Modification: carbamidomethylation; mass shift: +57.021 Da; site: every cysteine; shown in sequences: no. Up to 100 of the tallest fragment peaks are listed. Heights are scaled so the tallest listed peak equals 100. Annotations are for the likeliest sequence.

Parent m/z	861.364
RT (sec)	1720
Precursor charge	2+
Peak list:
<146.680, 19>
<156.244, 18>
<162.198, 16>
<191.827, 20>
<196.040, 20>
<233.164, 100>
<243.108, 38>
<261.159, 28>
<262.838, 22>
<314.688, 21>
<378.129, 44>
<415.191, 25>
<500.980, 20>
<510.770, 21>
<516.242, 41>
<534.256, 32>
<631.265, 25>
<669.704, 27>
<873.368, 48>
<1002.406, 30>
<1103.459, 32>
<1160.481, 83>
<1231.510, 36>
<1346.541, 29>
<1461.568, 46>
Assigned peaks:
| m/z | ion |
|---|---|
| 243.108 | y_2 +HS |
| 415.191 | y_4 +TA |
| 516.242 | y_5 +T |
| 631.265 | y_6 +D |
| 873.368 | y_8 +NQ |
| 1002.406 | y_9 +E |
| 1103.459 | y_10 +T |
| 1160.481 | y_11 +G |
| 1231.510 | y_12 +A |
| 1346.541 | y_13 +D |
| 1461.568 | y_14 +D |
| 261.159 | b_2 +IF |
| 233.164 | a_2 |
| 378.129 | int FDD |
Proposed sequence: IFDDAGTENQDTTAHS (secure, 99%)
Mods: none
Formula: C70H104N20O31
Calculated monoisotopic mass: 1720.7176 Da
Matched intensity: 72%
Backbone bonds with an ion: 11 of 15
Protein's organism: Flavobacterium johnsoniae
Cleavage: one end was not made by the enzyme

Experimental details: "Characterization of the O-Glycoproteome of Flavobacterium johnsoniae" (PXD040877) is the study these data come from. The sample analysed here came from Flavobacterium johnsoniae UW101. The peptides result from digestion with trypsin. The measurements were made on Orbitrap Fusion Lumos.